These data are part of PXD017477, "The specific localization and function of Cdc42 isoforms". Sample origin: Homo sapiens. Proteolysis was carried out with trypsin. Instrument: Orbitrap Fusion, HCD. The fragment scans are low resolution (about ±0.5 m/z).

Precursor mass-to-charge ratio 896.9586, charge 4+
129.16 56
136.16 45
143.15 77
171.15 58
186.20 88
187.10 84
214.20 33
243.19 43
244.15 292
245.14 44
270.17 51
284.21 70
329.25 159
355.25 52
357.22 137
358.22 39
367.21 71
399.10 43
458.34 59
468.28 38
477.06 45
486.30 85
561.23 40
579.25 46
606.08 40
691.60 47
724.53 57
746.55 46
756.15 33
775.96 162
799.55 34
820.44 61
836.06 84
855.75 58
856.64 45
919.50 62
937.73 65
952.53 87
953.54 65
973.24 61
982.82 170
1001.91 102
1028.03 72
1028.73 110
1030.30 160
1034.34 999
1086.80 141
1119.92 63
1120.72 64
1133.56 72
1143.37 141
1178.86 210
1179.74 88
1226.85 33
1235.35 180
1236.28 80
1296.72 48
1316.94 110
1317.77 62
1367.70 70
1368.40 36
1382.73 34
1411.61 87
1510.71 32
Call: DAGIEPGPDTYLALLNAYAEKGDIDHVKQTLEK (confident)
Chemical formula: C159H250N40O54
Monoisotopic mass: 3583.8046 Da
Source protein: Leucine-rich PPR motif-containing protein, mitochondrial (LRPPRC, P42704)
Location: 260-292
Peak identities:
129.16 56 y_1-H2O
136.16 45 Imm-Y
143.15 77 ?
171.15 58 ?
186.20 88 ?
187.10 84 ?
214.20 33 ?
243.19 43 ?
244.15 292 b_3
245.14 44 ?
270.17 51 ?
284.21 70 ?
329.25 159 a_4
355.25 52 ?
357.22 137 b_4
358.22 39 b_4 M+1
367.21 71 ?
399.10 43 ?
458.34 59 ?
468.28 38 b_5-H2O
477.06 45 ?
486.30 85 b_5
561.23 40 ?
579.25 46 ?
606.08 40 y_10++
691.60 47 ?
724.53 57 ?
746.55 46 y_6
756.15 33 ?
775.96 162 ?
799.55 34 ?
820.44 61 y_14++
836.06 84 ?
855.75 58 ?
856.64 45 ?
919.50 62 ?
937.73 65 y_16++
952.53 87 ?
953.54 65 ?
973.24 61 y_17++
982.82 170 y_26+++ or y_8
1001.91 102 y_27+++
1028.03 72 ?
1028.73 110 ?
1030.30 160 y_18++
1034.34 999 y_28+++
1086.80 141 y_19++
1119.92 63 ?
1120.72 64 ?
1133.56 72 ?
1143.37 141 y_20++
1178.86 210 y_21++
1179.74 88 ?
1226.85 33 ?
1235.35 180 y_22++
1236.28 80 ?
1296.72 48 ?
1316.94 110 y_23++
1317.77 62 ?
1367.70 70 ?
1368.40 36 ?
1382.73 34 y_12
1411.61 87 b_27-H2O++ or b_27-NH3++
1510.71 32 ?